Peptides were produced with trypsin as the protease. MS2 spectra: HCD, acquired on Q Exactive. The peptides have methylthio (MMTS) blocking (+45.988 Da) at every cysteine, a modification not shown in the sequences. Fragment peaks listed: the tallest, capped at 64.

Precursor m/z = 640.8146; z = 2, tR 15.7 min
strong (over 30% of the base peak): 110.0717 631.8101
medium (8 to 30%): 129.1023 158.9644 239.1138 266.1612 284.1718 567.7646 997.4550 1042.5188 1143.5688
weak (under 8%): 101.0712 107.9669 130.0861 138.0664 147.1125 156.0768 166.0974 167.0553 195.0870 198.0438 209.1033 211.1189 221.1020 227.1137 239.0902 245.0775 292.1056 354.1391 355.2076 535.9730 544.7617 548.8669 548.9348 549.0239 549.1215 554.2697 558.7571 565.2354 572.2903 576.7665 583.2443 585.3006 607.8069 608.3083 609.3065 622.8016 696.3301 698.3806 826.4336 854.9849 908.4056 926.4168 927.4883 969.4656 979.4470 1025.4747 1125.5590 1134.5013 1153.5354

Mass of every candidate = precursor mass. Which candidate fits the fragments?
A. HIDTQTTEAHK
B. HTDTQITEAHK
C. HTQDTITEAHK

B fits best. Count the b and y ions that match: 11 for A, 18 for B and 15 for C.

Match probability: 0.99
Fragment matches: immonium Q = 101.07, immonium H = 110.07, y1-H2O = 129.10, y1-NH3 = 130.09, y1 = 147.11, AH internal = 209.10, a2 = 211.12, b2-H2O = 221.10, b2 = 239.11, y2-H2O = 266.16, y2 = 284.17, b3 = 354.14, y3 = 355.21, b10-H2O(2+) = 558.76, b5-H2O = 565.24, b10(2+) = 567.76, y10(2+) = 572.29, b5 = 583.24, y5 = 585.30, p-H2O(2+) = 631.81, b6 = 696.33, y6 = 698.38, y7 = 826.43, b8-H2O = 908.41, b8 = 926.42, y8 = 927.49, a9 = 969.47, b9-H2O = 979.45, b9 = 997.46, y9-NH3 = 1025.47, y9 = 1042.52, y10-H2O = 1125.56, b10 = 1134.50, y10 = 1143.57